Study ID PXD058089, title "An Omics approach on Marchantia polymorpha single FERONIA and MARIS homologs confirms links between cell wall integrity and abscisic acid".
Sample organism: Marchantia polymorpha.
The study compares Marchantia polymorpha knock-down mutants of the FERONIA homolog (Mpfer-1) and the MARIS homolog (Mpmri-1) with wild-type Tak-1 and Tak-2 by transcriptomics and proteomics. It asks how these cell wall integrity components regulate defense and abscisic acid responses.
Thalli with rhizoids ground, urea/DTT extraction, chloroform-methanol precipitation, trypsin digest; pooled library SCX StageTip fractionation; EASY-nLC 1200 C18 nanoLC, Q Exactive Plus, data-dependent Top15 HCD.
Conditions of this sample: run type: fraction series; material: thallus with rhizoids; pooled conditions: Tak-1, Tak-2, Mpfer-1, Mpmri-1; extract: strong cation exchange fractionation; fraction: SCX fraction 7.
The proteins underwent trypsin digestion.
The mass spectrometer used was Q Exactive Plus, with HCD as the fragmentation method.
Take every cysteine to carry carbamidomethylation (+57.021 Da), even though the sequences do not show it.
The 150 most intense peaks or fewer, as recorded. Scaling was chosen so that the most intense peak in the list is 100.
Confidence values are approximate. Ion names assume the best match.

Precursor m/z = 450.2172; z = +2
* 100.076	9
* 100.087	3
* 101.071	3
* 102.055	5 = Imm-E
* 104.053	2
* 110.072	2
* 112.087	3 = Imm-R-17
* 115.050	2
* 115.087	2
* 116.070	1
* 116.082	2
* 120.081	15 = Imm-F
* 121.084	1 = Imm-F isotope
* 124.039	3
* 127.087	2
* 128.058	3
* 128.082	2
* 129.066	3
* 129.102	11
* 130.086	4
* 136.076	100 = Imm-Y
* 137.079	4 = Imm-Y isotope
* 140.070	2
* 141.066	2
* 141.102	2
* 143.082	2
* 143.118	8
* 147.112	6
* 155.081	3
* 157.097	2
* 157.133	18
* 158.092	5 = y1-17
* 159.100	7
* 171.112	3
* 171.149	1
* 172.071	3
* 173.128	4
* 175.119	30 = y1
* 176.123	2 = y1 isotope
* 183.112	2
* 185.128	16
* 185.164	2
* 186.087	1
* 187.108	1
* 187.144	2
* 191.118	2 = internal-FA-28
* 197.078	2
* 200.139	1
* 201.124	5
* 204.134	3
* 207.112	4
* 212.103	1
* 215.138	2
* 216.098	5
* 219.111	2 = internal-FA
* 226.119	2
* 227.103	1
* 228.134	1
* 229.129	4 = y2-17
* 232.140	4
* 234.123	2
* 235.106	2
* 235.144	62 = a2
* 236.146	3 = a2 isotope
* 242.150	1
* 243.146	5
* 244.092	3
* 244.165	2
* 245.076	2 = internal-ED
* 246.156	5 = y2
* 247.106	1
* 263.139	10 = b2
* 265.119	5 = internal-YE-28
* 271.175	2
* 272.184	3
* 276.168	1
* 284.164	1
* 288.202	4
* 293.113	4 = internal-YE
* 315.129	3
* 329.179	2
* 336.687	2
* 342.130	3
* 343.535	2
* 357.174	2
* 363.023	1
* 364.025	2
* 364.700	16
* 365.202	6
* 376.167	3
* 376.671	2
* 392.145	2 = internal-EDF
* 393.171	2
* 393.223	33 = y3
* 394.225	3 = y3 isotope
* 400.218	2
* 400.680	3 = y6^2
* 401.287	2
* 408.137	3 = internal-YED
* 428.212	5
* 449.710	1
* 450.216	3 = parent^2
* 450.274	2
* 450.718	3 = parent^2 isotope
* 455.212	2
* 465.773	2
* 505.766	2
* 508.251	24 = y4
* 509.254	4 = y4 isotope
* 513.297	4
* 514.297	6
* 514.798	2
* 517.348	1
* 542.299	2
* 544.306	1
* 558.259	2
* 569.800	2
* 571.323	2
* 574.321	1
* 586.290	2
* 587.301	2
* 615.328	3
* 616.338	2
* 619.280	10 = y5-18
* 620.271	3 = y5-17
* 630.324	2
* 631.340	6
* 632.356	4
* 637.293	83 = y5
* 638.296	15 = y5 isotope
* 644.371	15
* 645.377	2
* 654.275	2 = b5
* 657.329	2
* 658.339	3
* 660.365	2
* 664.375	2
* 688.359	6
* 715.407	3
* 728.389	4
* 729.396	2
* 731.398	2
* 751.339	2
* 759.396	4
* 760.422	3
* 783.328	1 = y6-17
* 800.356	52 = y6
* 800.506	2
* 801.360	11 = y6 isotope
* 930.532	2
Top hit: VYEDFAR
Match probability: 99%
Not ruled out: none
Error: +1.5 ppm; Explained intensity: 59%; Bonds covered: 6 of 6; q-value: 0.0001; From protein: CCR4-NOT transcription complex subunit 1-like (AXG93_4421s1330, A0A176WFJ4); Location: 1545-1551; Organism: Marchantia polymorpha; Neutral mass: 898.420 Da